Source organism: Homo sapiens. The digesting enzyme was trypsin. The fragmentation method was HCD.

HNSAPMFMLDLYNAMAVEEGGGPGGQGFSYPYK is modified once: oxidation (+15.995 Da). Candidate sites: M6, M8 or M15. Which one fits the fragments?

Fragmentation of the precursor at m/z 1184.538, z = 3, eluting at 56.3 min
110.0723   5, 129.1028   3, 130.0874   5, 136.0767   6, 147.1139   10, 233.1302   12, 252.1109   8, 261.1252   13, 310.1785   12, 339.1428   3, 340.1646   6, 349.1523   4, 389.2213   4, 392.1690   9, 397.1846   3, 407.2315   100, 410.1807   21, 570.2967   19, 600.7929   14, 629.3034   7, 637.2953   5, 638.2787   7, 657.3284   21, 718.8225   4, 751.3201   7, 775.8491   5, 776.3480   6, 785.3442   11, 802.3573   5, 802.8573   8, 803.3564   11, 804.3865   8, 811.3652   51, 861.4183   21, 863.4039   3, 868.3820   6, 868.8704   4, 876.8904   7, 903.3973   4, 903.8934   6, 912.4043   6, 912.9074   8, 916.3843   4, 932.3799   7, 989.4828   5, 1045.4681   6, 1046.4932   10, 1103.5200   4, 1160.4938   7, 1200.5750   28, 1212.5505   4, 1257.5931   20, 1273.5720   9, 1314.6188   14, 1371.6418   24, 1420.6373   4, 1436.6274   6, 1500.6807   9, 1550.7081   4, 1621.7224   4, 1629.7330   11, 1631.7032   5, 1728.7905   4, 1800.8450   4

The modification lies on M8, hence HNSAPMFM[Oxidation]LDLYNAMAVEEGGGPGGQGFSYPYK. The evidence from b6 at 638.2787 and b7 at 785.3442 fits M8 and not M6. When tested against b14^2 at 811.3652, b10 at 1160.4938 and b11 at 1273.5720, the placement at M8 holds and the placement at M15 does not.

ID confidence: 99%
Peak annotations: {"y3": 407.2315, "b14^2": 811.3652, "y11": 1200.5750, "y14": 1371.6418, "y5": 657.3284, "b4": 410.1807, "y7": 861.4183, "y12": 1257.5931, "y4": 570.2967, "y11^2": 600.7929, "y13": 1314.6188, "internal YP": 261.1252, "y2": 310.1785, "internal YP-28": 233.1302, "b7": 785.3442, "y16": 1629.7330, "b14-17^2 M+1": 803.3564, "y1": 147.1139, "y9": 1046.4932, "b4-18": 392.1690, "b11": 1273.5720, "y15": 1500.6807, "b2": 252.1109, "b16^2 M+1": 912.9074, "b14-17^2": 802.8573, "b6": 638.2787, "internal PMFM[Oxidation]LD": 751.3201, "y12^2": 629.3034, "b10": 1160.4938, "b8": 932.3799, "b15^2": 876.8904, "b13^2 M+1": 776.3480, "b9": 1045.4681, "immonium Y": 136.0767, "b16^2": 912.4043, "b12": 1436.6274, "b16-17^2": 903.8934, "internal PGGQ": 340.1646, "b15-17^2": 868.3820, "b14-18^2": 802.3573, "b13^2": 775.8491, "y1-17": 130.0874, "immonium H": 110.0723, "y8": 989.4828, "b11^2": 637.2953, "y10": 1103.5200, "b14": 1621.7224, "y3-18": 389.2213, "internal YNA": 349.1523, "y17": 1728.7905, "b12^2": 718.8225, "b16-18^2": 903.3973, "y1-18": 129.1028, "b3": 339.1428, "internal PGGQG": 397.1846}